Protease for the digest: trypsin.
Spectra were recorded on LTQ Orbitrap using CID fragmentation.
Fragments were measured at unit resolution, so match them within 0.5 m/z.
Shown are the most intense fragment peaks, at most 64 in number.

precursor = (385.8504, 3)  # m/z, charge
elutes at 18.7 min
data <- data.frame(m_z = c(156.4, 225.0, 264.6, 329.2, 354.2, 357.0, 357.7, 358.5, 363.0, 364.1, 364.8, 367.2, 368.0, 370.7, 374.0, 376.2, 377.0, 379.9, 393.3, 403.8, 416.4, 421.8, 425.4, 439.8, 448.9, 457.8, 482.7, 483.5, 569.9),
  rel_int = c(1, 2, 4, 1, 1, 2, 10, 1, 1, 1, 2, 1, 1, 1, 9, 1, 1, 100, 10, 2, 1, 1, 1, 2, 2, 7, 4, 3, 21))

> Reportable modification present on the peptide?
Modifications to report: none.

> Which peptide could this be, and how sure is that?
QLEAGESEHR (prob. 99%)

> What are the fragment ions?
379.9: parent-18^3 | 393.3: y7^2 | 357.7: y6^2 | 457.8: y8^2 | 264.6: y4^2

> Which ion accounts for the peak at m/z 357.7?
The annotation at m/z 357.7 is y6^2, which stands for the last 6 residues (GESEHR), charge 2+.